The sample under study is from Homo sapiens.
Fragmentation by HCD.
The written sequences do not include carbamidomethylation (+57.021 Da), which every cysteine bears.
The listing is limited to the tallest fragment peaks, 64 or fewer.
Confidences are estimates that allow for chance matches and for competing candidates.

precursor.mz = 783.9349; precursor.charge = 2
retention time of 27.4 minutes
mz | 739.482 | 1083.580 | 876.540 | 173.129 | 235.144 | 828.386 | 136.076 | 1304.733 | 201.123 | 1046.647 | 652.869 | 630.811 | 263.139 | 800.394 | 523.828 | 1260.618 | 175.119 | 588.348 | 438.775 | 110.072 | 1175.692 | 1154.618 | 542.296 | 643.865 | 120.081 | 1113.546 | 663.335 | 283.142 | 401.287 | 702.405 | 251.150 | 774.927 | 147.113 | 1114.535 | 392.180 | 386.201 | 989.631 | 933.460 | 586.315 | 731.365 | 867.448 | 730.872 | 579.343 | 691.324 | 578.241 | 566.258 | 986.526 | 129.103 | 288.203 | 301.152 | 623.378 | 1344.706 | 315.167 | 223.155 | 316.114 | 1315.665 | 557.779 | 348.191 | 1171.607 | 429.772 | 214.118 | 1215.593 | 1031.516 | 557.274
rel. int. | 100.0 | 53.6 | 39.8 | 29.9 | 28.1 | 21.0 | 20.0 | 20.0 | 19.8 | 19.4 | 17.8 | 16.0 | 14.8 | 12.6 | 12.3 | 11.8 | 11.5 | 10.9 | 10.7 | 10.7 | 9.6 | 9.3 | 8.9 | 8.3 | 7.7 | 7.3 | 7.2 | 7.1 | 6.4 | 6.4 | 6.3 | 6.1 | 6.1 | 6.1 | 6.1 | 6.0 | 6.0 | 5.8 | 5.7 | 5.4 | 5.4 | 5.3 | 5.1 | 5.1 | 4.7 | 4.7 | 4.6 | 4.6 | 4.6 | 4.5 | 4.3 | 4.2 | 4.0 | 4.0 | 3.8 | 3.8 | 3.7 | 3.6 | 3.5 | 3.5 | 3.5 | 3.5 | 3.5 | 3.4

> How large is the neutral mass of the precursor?
Taking the proton mass 1.00728 off the m/z and then multiplying by 2 gives 1565.855 Da.

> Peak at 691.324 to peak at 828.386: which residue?
Between the peaks lies a gap of 137.062, matching histidine (H), for which the residue mass is 137.059.

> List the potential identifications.
YVEEGLHPQIIIR (0.99)

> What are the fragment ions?
m/z 175.119: y1
m/z 288.203: y2
m/z 401.287: y3
m/z 739.482: y6
m/z 876.540: y7
m/z 438.775: y7^2+
m/z 989.631: y8
m/z 1046.647: y9
m/z 523.828: y9^2+
m/z 1175.692: y10
m/z 588.348: y10^2+
m/z 1304.733: y11
m/z 652.869: y11^2+
m/z 702.405: y12^2+
m/z 263.139: b2
m/z 392.180: b3
m/z 578.241: b5
m/z 691.324: b6
m/z 828.386: b7
m/z 579.343: y10-18^2+
m/z 643.865: y11-18^2+
m/z 235.144: a2
m/z 663.335: a6
m/z 800.394: a7
m/z 774.927: p-18^2+
m/z 223.155: internal LH-28
m/z 251.150: internal LH
m/z 316.114: internal EEG
m/z 110.072: imm(H)
m/z 136.076: imm(Y)

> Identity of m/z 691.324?
m/z 691.324 is labelled b6, which refers to the first 6 residues (YVEEGL), charge 1+.

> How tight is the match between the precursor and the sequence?
m/z calculated: 783.9356. Resulting error: -0.8 ppm.

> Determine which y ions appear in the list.
y1, y2, y3, y6, y7, y8, y9, y10, y11 and y12.

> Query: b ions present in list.
b2, b3, b5, b6 and b7.